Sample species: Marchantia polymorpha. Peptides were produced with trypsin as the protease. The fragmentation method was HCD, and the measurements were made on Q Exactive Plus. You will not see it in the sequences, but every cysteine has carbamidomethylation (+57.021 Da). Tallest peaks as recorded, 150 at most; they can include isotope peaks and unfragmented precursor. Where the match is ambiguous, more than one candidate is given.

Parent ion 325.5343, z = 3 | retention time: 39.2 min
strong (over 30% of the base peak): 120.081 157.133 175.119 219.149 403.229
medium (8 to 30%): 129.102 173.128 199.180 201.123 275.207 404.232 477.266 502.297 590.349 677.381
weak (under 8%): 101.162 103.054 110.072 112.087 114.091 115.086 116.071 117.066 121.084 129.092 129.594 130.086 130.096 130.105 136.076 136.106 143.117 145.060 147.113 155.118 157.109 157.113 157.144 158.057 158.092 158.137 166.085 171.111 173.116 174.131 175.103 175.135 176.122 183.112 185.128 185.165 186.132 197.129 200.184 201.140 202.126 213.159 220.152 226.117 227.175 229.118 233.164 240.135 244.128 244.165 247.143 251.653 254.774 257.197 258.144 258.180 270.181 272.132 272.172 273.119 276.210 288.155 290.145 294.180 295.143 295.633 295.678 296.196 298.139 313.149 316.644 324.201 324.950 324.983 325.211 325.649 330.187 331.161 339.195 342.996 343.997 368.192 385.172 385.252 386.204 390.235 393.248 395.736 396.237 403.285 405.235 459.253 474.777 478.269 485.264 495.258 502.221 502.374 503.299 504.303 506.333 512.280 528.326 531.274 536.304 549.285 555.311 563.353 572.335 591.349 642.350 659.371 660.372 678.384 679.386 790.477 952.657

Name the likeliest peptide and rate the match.
ALISLSDKK - confident

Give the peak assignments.
129.102 -> y1-H2O; 130.086 -> y1-NH3; 147.113 -> y1; 157.133 -> a2; 185.128 -> b2; 186.132 -> b2 iso1; 257.197 -> y2-H2O; 258.180 -> y2-NH3; 275.207 -> y2; 276.210 -> y2 iso1; 288.155 -> internal SLS; 295.678 -> y5^2+; 313.149 -> internal SDK-H2O; 330.187 -> y6-H2O^2+; 331.161 -> internal SDK; 339.195 -> y6^2+; 390.235 -> y3; 395.736 -> y7^2+; 396.237 -> y7^2+ iso1; 459.253 -> y4-H2O; 477.266 -> y4; 478.269 -> y4 iso1; 572.335 -> y5-H2O; 590.349 -> y5; 591.349 -> y5 iso1; 659.371 -> y6-H2O; 660.372 -> y6-H2O iso1; 677.381 -> y6; 678.384 -> y6 iso1; 679.386 -> y6 iso2